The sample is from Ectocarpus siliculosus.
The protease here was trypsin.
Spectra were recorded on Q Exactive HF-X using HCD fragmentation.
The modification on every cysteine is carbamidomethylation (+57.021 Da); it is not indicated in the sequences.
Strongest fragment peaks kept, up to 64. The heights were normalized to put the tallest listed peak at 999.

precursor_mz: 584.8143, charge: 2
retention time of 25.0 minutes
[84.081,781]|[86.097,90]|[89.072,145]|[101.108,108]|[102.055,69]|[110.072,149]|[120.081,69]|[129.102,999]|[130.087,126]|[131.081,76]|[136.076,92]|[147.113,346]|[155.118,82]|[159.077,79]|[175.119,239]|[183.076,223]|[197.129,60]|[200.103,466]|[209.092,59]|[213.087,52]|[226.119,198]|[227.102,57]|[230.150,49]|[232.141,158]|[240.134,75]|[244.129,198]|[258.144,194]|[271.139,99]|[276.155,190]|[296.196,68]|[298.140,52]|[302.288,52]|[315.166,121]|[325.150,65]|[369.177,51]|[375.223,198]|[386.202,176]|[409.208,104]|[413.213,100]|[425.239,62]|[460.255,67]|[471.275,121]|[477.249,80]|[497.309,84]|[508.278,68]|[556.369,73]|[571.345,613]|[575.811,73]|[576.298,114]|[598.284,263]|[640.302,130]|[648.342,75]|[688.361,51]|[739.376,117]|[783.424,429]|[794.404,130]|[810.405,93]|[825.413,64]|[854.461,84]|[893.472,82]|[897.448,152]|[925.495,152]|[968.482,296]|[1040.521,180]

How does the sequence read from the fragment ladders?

The precursor appears at m/z 584.8143 with charge 2+; its neutral mass is 1167.614 Da.

In the y series, reading runs from the C-terminus and begins at water plus a proton (19.018):
y1 147.113: +128.095 = K
y2 276.155: +129.042 = E
y3 375.223: +99.068 = V
y5 571.345: +196.122 = a mass that would fit P + V
y7 783.424: +212.079 = a mass that would fit D + P
y8 854.461: +71.037 = A
y9 925.495: +71.034 = A
y10 1040.521: +115.026 = D
Last y ion to whole peptide (MH+): 128.10 = K

b-ion series, N-terminus onward, starting at 1.007 (a proton):
b2 244.129: +243.122 = a mass that would fit D + K, or R + S
b3 315.166: +71.037 = A
b4 386.202: +71.036 = A
b6 598.284: +212.082 = a mass that would fit D + P
b8 794.404: +196.120 = a mass that would fit P + V
b9 893.472: +99.068 = V
Last b ion to MH+ minus water: 257.14 = a mass that would fit E + K, or R + T

Putting the steps together: KDAA<212.082><196.120>VEK. This is not a full sequence.

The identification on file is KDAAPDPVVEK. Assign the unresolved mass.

212.082 = PD (calculated 212.080)
196.120 = PV (calculated 196.121)
Total: 1167.614 Da calculated, 1167.614 Da from the precursor.

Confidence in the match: confident
What each peak is: 147.11 -> y1; 276.16 -> y2; 375.22 -> y3; 571.35 -> y5; 783.42 -> y7; 854.46 -> y8; 925.50 -> y9; 1040.52 -> y10; 244.13 -> b2; 315.17 -> b3; 386.20 -> b4; 598.28 -> b6; 794.40 -> b8; 893.47 -> b9; 129.10 -> y1-H2O; 130.09 -> y1-NH3; 258.14 -> y2-H2O; 226.12 -> b2-H2O; 227.10 -> b2-NH3; 298.14 -> b3-NH3; 369.18 -> b4-NH3; 101.11 -> a1; 575.81 -> precursor-H2O++; 576.30 -> precursor-NH3++; 197.13 -> internal PV; 213.09 -> internal PD; 240.13 -> internal AAP; 296.20 -> internal PVV; 409.21 -> internal PDPV; 425.24 -> internal PVVE; 508.28 -> internal PDPVV; 84.08 -> imm(K-NH3); 102.06 -> imm(E)